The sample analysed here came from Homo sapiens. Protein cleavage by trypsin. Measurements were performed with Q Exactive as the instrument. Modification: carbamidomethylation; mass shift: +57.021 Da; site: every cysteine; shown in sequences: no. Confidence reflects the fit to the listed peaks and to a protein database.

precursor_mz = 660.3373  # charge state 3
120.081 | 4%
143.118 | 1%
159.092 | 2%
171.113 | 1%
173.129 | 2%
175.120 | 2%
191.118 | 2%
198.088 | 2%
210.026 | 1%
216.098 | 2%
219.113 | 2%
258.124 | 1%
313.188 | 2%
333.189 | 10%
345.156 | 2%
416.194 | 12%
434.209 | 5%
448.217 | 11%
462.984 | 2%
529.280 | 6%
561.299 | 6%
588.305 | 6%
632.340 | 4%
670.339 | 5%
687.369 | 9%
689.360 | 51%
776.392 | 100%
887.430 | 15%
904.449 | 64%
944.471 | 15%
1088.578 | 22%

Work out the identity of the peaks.
y1 +R 175.120
y3 +AS 333.189
y4 +D 448.217
y5 +L 561.299
y6 +A 632.340
y7 +G 689.360
y8 +S 776.392
y9 +Q 904.449
y11 +AL 1088.578
b2 +AF 219.113
b4 +NT 434.209
y4-17^2 216.098
y9-17 887.430
b4-18 416.194
b5-18 529.280
b9-18 944.471
a2 191.118
int(AW) 258.124
int(ALQ) 313.188
int(SAW) 345.156
imm. F 120.081
imm. W 159.092

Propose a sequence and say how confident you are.
AFNTISAWALQSGALDASR
Assignment confidence: almost certain
Runners-up: none

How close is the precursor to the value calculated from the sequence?
The calculated m/z is 660.3376, so the error is -0.4 ppm.

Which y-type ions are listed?
y1, y3, y4, y5, y6, y7, y8, y9 and y11.

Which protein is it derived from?
Metalloreductase STEAP4 (STEAP4, Q687X5), residues 133 to 151.

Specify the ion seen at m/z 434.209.
That peak, m/z 434.209, is b4: the first 4 residues (AFNT), charge 1+.